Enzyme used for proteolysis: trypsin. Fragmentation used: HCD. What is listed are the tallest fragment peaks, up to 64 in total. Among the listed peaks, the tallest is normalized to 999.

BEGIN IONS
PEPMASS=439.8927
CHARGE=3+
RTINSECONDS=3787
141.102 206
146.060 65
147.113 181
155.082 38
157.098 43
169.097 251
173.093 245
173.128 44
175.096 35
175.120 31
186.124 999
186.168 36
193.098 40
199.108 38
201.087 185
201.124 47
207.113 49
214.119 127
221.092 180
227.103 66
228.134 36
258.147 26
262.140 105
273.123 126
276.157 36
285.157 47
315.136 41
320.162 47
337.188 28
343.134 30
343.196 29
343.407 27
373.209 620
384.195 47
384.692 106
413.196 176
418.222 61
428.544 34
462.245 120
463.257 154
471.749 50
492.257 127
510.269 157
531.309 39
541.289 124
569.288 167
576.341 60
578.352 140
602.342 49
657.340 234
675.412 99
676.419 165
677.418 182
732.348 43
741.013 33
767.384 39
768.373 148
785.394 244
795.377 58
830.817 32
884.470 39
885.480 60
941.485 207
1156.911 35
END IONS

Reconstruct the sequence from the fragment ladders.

Converting the precursor at m/z 439.8927 (3+) to neutral mass gives 1316.656 Da.

The y ions, taken from the C-terminus, build up from water plus a proton (19.018):
y1 147.113: +128.095 = K
y2 276.157: +129.044 = E
y3 373.209: +97.052 = P
y4 510.269: +137.060 = H
y5 657.340: +147.071 = F
y6 785.394: +128.054 = Q
y7 884.470: +99.076 = V
y8 941.485: +57.015 = G
Subtracting the last y ion from MH+: 376.18 = residues left unassigned

What the steps support is [376.18 Da]GVQFHPEK; they leave the rest open.

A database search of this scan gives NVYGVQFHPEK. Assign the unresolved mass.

376.18 Da is NVY, whose residues add up to 376.175.
Total: 1316.651 Da calculated, 1316.656 Da from the precursor.

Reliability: confident
Ions assigned: 147.113: y1+, 157.098: internal-GV, 186.124: a2+, 193.098: internal-YG-CO, 199.108: internal-PE-CO, 214.119: b2+, 221.092: internal-YG, 227.103: internal-PE, 228.134: internal-VQ, 258.147: y2-H2O+, 276.157: y2+, 285.157: internal-GVQ, 320.162: y5-H2O++, 373.209: y3+, 384.195: y6-H2O++, 384.692: y6-NH3++, 413.196: internal-QFH, 462.245: y8-H2O++, 492.257: y4-H2O+, 510.269: y4+, 657.340: y5+, 767.384: y6-H2O+, 768.373: y6-NH3+, 785.394: y6+, 884.470: y7+, 941.485: y8+